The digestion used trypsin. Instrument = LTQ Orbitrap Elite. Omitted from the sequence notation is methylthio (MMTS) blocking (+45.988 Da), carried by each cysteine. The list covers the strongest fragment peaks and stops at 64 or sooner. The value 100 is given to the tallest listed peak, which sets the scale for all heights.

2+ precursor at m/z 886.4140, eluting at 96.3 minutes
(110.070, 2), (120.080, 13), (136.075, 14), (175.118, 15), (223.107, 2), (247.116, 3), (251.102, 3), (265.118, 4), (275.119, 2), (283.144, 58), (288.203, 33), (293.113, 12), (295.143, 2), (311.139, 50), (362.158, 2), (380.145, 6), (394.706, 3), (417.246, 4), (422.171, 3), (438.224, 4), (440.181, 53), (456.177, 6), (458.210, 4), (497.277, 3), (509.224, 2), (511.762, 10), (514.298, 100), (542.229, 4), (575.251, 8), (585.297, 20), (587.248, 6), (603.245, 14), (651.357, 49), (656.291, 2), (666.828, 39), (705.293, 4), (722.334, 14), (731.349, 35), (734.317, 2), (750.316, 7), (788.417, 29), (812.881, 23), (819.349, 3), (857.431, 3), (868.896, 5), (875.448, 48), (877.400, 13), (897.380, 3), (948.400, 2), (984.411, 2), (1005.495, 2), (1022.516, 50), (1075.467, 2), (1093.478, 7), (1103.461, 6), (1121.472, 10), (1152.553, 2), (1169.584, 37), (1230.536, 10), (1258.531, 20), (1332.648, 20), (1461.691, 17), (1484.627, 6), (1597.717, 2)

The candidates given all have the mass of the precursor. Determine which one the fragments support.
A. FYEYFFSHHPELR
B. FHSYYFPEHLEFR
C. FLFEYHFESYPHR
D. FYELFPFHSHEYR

A, FYEYFFSHHPELR. Matched b and y ions by option: 27 for A, 3 for B, 3 for C and 9 for D.

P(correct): 0.99
Annotated peaks:
110.07 H immonium
120.08 F immonium
136.08 Y immonium
175.12 y(1)+
265.12 int(YE-CO)
283.14 a(2)+
288.20 y(2)+
293.11 int(YE)
295.14 int(FF)
311.14 b(2)+
362.16 int(SHH)
417.25 y(3)+
422.17 b(3)-H2O+
438.22 y(7)++
440.18 b(3)+
456.18 int(YEY)
458.21 int(YFF)
497.28 y(4)-NH3+
509.22 int(FSHH)
511.76 y(8)++
514.30 y(4)+
575.25 a(4)+
585.30 y(9)++
587.25 int(EYFF)
603.25 b(4)+
651.36 y(5)+
666.83 y(10)++
731.35 y(11)++
750.32 b(5)+
788.42 y(6)+
812.88 y(12)++
857.43 y(7)-H2O+
875.45 y(7)+
897.38 b(6)+
984.41 b(7)+
1005.50 y(8)-NH3+
1022.52 y(8)+
1093.48 a(8)+
1103.46 b(8)-H2O+
1121.47 b(8)+
1152.55 y(9)-NH3+
1169.58 y(9)+
1230.54 a(9)+
1258.53 b(9)+
1332.65 y(10)+
1461.69 y(11)+
1484.63 b(11)+
1597.72 b(12)+